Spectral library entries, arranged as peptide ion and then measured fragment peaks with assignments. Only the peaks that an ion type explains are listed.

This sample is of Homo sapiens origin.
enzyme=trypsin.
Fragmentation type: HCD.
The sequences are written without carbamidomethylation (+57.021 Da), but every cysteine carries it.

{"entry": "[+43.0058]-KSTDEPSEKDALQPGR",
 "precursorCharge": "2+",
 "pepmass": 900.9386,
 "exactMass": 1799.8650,
 "x": [1197.6212, 329.1920, 892.4225, 641.3734, 175.1189, 1326.6630, 815.3875, 599.3152, 756.4039, 1100.5632, 884.4854, 457.2516, 1013.5314, 654.8323, 458.1884, 312.1669, 570.3390, 475.2158, 433.1561, 1441.6686, 1309.6497, 245.0748, 1542.7384, 155.0808, 1180.5941, 1179.6123, 806.3851, 172.1073, 442.2308],
 "h": [999, 567, 408, 386, 270, 189, 175, 164, 126, 117, 114, 108, 100, 98, 94, 52, 49, 48, 46, 46, 40, 39, 37, 36, 33, 33, 32, 28, 27],
 "label": ["y11", "y3", "prec-NH3²⁺", "y6", "y1", "y12", "y15²⁺", "y11²⁺", "y7", "y10", "y8", "y4", "y9", "y12-H2O²⁺", "b4-NH3", "y3-NH3", "y5", "b4", "STDE internal", "y13", "y12-NH3", "DE internal", "y14", "PG internal", "y11-NH3", "y11-H2O", "y15-H2O²⁺", "b1", "PSEK internal"]}
Match confidence: 0.99

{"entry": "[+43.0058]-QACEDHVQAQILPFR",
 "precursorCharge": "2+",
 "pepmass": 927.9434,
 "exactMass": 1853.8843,
 "x": [919.4326, 419.2389, 972.5598, 842.4142, 532.3230, 1071.6270, 844.5013, 1208.6870, 806.8962, 784.2656, 604.8464, 1436.6553, 883.3331, 773.4650, 243.1085, 1452.7538, 645.4097, 1011.3929, 402.2132, 1419.6228, 767.2360, 756.2720, 1210.4784, 1612.7902, 1082.4248, 866.3024, 662.3636, 994.3683, 1306.5354],
 "h": [999, 721, 558, 361, 316, 291, 267, 192, 189, 189, 168, 167, 157, 146, 107, 99, 99, 83, 82, 79, 79, 67, 64, 60, 57, 56, 52, 46, 44],
 "label": ["prec-NH3²⁺", "y3", "y8", "y14²⁺", "y4", "y9", "y7", "y10", "y13²⁺", "b6", "y10²⁺", "b12", "b7", "y6", "b2", "y12", "y5", "b8", "y3-NH3", "b12-NH3", "b6-NH3", "a6", "b10", "y13", "b9", "b7-NH3", "y11²⁺", "b8-NH3", "b11-NH3"]}
Match confidence: 0.99

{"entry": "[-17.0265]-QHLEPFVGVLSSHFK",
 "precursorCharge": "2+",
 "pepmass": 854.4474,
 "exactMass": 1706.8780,
 "x": [249.0990, 1217.6742, 491.2261, 362.1829, 120.0813, 874.4803, 129.1027, 221.1041, 463.2316, 147.1132, 718.3961, 334.1887, 973.5578, 173.1291, 605.3060, 201.1241, 735.3481, 130.0868, 294.1837, 1346.7096, 185.1656, 251.1505, 834.4232, 213.1603, 1328.6986, 225.0983, 518.2725, 990.5069],
 "h": [999, 731, 671, 644, 325, 293, 266, 210, 164, 155, 134, 132, 129, 127, 119, 107, 106, 98, 90, 84, 83, 81, 78, 70, 62, 62, 61, 60],
 "label": ["b2", "y11", "b4", "b3", "F immonium", "y8", "y1-H2O", "a2", "a4", "y1", "y6", "a3", "y9", "LS-CO internal", "y5", "LS internal", "b6", "y1-NH3", "y2", "y12", "VL-CO internal", "HL internal", "b7", "VL internal", "y12-H2O", "SH internal", "y4", "b9"]}
Match confidence: 0.99

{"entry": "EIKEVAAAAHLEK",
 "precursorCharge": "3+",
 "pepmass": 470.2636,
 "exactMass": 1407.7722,
 "x": [129.1019, 464.2580, 215.1378, 668.3726, 597.3335, 110.0712, 739.4068, 581.3256, 526.2960, 263.6522, 652.3670, 147.1124, 810.4435, 334.6877, 389.2387, 299.1700, 130.0861, 102.0550, 482.2580, 370.2070, 723.3939, 583.8290, 510.7747, 282.1446, 653.3516, 500.2708, 300.1546],
 "h": [999, 621, 507, 490, 473, 410, 325, 323, 275, 256, 238, 223, 212, 207, 206, 205, 202, 194, 189, 158, 146, 145, 139, 134, 80, 78, 75],
 "label": ["y1-H2O", "prec-H2O³⁺", "a2", "y6", "y5", "H immonium", "y7", "b5-H2O", "y4", "y4²⁺", "b6-H2O", "y1", "y8", "y6²⁺", "y3", "y5²⁺", "y1-NH3", "a1", "b4-H2O", "y7²⁺", "b7-H2O", "y11²⁺", "b10²⁺", "EVA-H2O internal", "b6-NH3", "b4", "EVA internal"]}
Match confidence: 0.99

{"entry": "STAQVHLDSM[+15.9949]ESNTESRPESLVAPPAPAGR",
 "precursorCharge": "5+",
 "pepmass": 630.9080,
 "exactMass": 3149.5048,
 "x": [333.1913, 568.3227, 665.3760, 400.2316, 1158.5289, 1101.9873, 1092.9811, 284.6648, 471.2700, 143.1185, 1149.5273, 200.6197, 169.0978, 736.4175, 189.0879, 266.1511, 141.1028, 1208.0665, 161.0928, 945.4211, 383.2043, 759.3320, 852.4246, 651.7891, 171.1135, 242.1140, 171.0771, 175.1198, 1058.4701, 608.2654, 303.1788],
 "h": [999, 948, 520, 353, 256, 228, 188, 146, 124, 111, 100, 88, 84, 80, 72, 69, 68, 67, 57, 52, 49, 48, 45, 43, 41, 39, 37, 37, 35, 34, 31],
 "label": ["y7²⁺", "y6", "y7", "y4", "b21²⁺", "b20²⁺", "b20-H2O²⁺", "y6²⁺", "y5", "VA-CO internal", "b21-H2O²⁺", "y4²⁺", "AP internal", "y8", "b2", "APP internal", "AP-CO internal", "b22²⁺", "a2", "b17²⁺", "y4-NH3", "b14²⁺", "b8", "b12²⁺", "VA internal", "b3-H2O", "b2-H2O", "y1", "b19²⁺", "b11²⁺", "y3"]}
Match confidence: 0.99